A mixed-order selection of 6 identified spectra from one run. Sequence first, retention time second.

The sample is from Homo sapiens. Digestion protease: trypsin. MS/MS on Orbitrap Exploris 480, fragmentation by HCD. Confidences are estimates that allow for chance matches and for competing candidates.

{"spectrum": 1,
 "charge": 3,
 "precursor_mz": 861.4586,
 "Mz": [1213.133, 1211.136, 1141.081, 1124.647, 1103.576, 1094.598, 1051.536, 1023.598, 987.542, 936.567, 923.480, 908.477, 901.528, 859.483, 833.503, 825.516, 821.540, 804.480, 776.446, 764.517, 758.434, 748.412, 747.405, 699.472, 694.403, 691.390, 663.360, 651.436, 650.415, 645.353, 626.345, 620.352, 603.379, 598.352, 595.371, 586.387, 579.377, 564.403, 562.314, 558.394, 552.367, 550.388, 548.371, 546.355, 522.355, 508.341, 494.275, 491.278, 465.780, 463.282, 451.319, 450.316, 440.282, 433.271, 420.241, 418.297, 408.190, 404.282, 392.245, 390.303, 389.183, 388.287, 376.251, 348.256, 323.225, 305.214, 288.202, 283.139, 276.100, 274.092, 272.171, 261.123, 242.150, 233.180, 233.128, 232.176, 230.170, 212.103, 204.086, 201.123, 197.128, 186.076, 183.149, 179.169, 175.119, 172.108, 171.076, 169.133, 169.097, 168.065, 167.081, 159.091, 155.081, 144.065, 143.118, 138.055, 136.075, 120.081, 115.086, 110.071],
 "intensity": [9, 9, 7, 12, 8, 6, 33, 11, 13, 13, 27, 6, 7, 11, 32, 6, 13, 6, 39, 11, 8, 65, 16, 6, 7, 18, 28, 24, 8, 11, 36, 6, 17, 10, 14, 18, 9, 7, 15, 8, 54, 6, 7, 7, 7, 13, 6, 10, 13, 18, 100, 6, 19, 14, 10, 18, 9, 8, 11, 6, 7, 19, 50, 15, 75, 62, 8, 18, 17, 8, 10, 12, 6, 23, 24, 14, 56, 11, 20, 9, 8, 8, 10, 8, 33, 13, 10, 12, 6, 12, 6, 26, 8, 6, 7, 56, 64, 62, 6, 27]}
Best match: (+304.21)-DAATIM(+15.99)QPYFTSN(+0.98)GLVTK(+304.21)
Reliability: 99%
Other candidates: n/a
Assigned peaks: immonium F (120.081) | immonium Y (136.075) | tag ion (305.214) | internal-IM(+15.99)Q (389.183) | a1+ (392.245) | internal-PYF (408.190) | b1+ (420.241) | y1+ (451.319) | a2+ (463.282) | b2+ (491.278) | y2+ (552.367) | b3+ (562.314) | b4-H2O+ (645.353) | y3+ (651.436) | b4+ (663.360) | b5-H2O+ (758.434) | y4+ (764.517) | b5+ (776.446) | y5+ (821.540) | b6-CH4SO+ (859.483) | b6+ (923.480) | y6+ (936.567) | b7-CH4SO+ (987.542) | y7+ (1023.598) | b7+ (1051.536) | y8+ (1124.647)
Eluted at 88.6 min

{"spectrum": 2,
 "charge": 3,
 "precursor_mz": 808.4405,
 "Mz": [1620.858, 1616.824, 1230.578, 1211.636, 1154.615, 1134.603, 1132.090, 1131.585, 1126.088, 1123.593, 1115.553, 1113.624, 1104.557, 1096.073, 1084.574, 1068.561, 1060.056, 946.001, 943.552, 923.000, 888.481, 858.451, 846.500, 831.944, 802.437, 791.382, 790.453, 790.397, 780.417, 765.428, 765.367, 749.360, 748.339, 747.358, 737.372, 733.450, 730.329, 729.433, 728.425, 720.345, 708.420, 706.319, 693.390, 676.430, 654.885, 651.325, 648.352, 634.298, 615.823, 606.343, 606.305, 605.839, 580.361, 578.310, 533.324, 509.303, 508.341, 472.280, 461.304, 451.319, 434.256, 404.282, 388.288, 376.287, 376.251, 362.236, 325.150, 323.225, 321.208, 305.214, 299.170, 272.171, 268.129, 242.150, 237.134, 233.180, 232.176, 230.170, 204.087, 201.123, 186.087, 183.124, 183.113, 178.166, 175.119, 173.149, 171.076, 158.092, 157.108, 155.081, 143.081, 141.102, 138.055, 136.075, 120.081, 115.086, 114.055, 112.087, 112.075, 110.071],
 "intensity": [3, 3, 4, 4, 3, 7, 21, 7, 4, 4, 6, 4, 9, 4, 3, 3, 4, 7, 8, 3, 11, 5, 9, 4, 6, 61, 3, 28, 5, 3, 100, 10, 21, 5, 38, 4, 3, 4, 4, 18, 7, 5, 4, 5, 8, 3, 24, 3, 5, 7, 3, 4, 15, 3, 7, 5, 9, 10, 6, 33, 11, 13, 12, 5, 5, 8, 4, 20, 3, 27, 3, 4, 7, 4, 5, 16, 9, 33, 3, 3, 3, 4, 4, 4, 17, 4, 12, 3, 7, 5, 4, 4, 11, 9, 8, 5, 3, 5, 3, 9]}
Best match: (+304.21)-EVDLK(+304.21)DYEDQQ(+0.98)K(+304.21)
Reliability: 98%
Other candidates: n/a
Assigned peaks: immonium Y (136.075) | tag ion (305.214) | b1+ (434.256) | y1+ (451.319) | b2+ (533.324) | y2+ (580.361) | b3+ (648.352) | b6++ (654.885) | y3+ (708.420) | precursor-H2O+++ (802.437) | y8++ (831.944) | b9++ (858.451) | y9++ (888.481) | y10++ (946.001) | y6+ (1115.553) | y7+ (1230.578)
Eluted at 65.4 min

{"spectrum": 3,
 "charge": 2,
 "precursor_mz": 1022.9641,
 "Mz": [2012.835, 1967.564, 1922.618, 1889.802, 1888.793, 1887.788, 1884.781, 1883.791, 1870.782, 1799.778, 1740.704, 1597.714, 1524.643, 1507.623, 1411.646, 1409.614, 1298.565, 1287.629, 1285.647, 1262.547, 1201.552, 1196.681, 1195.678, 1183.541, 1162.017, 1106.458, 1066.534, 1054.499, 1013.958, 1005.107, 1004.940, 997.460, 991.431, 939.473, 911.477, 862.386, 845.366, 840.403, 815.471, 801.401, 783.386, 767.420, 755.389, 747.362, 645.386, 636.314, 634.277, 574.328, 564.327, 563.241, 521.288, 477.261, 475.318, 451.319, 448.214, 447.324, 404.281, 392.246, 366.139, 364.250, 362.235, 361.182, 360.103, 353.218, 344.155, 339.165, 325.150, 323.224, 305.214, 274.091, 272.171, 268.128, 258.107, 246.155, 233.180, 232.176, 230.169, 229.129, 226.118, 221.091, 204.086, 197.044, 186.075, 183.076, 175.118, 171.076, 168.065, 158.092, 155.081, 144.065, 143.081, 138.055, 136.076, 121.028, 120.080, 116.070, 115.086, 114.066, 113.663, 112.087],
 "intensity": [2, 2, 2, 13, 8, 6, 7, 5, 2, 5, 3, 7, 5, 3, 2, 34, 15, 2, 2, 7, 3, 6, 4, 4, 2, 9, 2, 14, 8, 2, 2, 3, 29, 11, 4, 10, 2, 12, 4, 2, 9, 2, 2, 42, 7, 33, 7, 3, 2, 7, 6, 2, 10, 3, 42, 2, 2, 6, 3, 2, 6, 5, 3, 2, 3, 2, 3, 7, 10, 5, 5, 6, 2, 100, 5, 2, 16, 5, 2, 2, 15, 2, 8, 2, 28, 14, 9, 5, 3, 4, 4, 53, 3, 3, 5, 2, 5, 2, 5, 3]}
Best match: (+304.21)-SEDFGVN(+0.98)EDLADSDAR
Reliability: 99%
Other candidates: n/a
Assigned peaks: immonium R-NH3 (112.087) | immonium F (120.080) | y1-NH3+ (158.092) | y1+ (175.118) | y2-NH3+ (229.129) | y2+ (246.155) | tag ion (305.214) | y3-NH3+ (344.155) | internal-N(+0.98)ED (360.103) | y3+ (361.182) | a1+ (364.250) | b1+ (392.246) | y4+ (448.214) | b2+ (521.288) | y5+ (563.241) | y6+ (634.277) | b3+ (636.314) | y7+ (747.362) | a4+ (755.389) | b4+ (783.386) | b5+ (840.403) | y8-NH3+ (845.366) | y8+ (862.386) | a6+ (911.477) | b6+ (939.473) | y9+ (991.431) | precursor-H2O++ (1013.958) | b7+ (1054.499) | y10+ (1106.458) | b8+ (1183.541) | y12+ (1262.547) | b9+ (1298.565) | y13+ (1409.614) | b10+ (1411.646) | y14-NH3+ (1507.623) | y14+ (1524.643) | b12+ (1597.714) | b14+ (1799.778)
Eluted at 70.7 min

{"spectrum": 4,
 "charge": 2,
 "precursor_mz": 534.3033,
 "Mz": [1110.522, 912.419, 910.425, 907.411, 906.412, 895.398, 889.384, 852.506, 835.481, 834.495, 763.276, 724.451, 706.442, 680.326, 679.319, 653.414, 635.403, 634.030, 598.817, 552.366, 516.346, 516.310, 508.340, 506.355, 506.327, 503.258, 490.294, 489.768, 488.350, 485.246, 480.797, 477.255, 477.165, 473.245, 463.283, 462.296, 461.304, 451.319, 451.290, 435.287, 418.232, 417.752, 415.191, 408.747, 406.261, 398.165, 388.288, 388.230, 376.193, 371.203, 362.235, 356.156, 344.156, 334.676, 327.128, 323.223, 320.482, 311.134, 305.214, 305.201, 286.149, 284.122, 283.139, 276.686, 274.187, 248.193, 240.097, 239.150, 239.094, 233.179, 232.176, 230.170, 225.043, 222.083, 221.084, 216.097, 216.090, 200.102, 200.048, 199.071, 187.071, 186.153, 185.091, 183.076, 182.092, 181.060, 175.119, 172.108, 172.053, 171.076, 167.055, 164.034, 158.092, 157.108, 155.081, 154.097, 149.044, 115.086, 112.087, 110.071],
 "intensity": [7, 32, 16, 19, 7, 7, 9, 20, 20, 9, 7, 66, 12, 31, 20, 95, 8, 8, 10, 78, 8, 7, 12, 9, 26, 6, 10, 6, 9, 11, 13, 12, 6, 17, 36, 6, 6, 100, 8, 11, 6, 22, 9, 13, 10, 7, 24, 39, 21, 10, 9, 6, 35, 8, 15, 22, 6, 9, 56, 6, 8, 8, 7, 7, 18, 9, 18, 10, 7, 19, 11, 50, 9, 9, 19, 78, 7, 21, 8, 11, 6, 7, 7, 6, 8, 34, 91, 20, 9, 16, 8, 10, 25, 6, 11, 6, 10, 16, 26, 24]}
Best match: SQQATTK(+304.21)
Reliability: 98%
Other candidates: n/a
Assigned peaks: b2-NH3+ (199.071) | b2+ (216.097) | tag ion (305.214) | b3-NH3+ (327.128) | b3+ (344.156) | b4-NH3+ (398.165) | b4+ (415.191) | y5-H2O++ (417.752) | y1+ (451.319) | y2+ (552.366) | y3-H2O+ (635.403) | y3+ (653.414) | y4-H2O+ (706.442) | y4+ (724.451) | y5-H2O+ (834.495) | y5-NH3+ (835.481) | y5+ (852.506)
Eluted at 19.5 min

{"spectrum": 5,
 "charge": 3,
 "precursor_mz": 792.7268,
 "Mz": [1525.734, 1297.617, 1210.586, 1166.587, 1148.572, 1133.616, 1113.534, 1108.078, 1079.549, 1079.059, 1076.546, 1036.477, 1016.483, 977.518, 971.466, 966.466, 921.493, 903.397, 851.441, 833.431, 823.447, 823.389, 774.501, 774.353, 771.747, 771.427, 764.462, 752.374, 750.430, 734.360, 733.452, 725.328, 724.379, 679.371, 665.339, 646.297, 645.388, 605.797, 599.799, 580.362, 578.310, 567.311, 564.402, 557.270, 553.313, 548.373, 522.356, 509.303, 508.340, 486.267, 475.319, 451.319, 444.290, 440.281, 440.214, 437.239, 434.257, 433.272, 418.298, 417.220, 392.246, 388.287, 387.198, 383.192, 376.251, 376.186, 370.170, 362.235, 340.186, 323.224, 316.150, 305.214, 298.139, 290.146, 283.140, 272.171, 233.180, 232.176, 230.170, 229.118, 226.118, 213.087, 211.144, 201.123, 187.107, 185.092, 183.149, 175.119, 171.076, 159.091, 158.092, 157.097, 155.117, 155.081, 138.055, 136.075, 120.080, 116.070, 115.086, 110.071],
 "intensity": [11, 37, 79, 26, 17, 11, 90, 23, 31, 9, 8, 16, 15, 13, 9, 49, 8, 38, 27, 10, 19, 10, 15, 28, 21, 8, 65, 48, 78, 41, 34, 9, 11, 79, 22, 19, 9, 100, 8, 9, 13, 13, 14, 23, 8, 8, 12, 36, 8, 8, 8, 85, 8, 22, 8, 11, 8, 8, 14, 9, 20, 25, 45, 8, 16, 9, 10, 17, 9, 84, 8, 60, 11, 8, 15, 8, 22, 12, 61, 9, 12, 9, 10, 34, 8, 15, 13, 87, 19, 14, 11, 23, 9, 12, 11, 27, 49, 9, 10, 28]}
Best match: (+304.21)-SEGSSVN(+0.98)LSPPLEQC(+57.02)VPDR
Reliability: 99%
Other candidates: n/a
Assigned peaks: y1-NH3+ (158.092) | y1+ (175.119) | y2+ (290.146) | internal-N(+0.98)LS-H2O (298.139) | tag ion (305.214) | internal-N(+0.98)LS (316.150) | internal-PLE (340.186) | y3-NH3+ (370.170) | y3+ (387.198) | b1+ (392.246) | internal-PPLE (437.239) | y4+ (486.267) | y9++ (557.270) | b3+ (578.310) | y10++ (605.797) | y5+ (646.297) | b4+ (665.339) | a5+ (724.379) | internal-PPLEQC(+57.02) (725.328) | b5-H2O+ (734.360) | b5+ (752.374) | y6+ (774.353) | a6+ (823.447) | b6-H2O+ (833.431) | b6+ (851.441) | y7+ (903.397) | b7+ (966.466) | y8+ (1016.483) | b8+ (1079.549) | y9+ (1113.534) | b9-H2O+ (1148.572) | b9+ (1166.587) | y10+ (1210.586) | y11+ (1297.617) | y13+ (1525.734)
Eluted at 75.5 min

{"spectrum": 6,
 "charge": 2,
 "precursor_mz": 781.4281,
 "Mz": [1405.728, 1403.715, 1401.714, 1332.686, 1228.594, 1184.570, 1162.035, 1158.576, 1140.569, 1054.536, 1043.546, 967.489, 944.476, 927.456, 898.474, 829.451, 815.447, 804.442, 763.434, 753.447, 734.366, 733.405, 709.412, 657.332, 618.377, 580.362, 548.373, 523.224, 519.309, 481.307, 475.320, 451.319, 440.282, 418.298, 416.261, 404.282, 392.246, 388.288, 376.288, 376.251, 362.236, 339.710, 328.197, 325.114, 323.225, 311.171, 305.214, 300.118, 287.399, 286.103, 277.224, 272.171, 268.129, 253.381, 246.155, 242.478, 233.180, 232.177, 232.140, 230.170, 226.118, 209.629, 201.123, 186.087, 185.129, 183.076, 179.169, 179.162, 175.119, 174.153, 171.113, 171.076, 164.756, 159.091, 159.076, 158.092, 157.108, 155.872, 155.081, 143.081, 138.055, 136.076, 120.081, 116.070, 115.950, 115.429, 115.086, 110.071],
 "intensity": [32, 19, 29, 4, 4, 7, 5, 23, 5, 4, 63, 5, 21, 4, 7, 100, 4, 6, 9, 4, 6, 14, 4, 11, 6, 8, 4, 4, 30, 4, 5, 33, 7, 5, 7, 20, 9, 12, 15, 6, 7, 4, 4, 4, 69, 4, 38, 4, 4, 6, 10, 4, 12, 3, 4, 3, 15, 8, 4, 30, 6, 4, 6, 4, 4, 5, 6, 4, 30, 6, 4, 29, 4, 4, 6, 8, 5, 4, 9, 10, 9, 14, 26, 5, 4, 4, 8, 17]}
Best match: (+304.21)-VN(+0.98)VDAVGGEALGR
Reliability: 99%
Other candidates: n/a
Assigned peaks: y1-H2O+ (157.108) | y1-NH3+ (158.092) | y1+ (175.119) | y2+ (232.140) | tag ion (305.214) | y3-NH3+ (328.197) | a1+ (376.288) | b1+ (404.282) | y4+ (416.261) | b2+ (519.309) | b3+ (618.377) | b4+ (733.405) | b5+ (804.442) | y9+ (829.451) | y10-NH3+ (927.456) | y10+ (944.476) | y11+ (1043.546) | y12-H2O+ (1140.569) | y12+ (1158.576)
Eluted at 65.3 min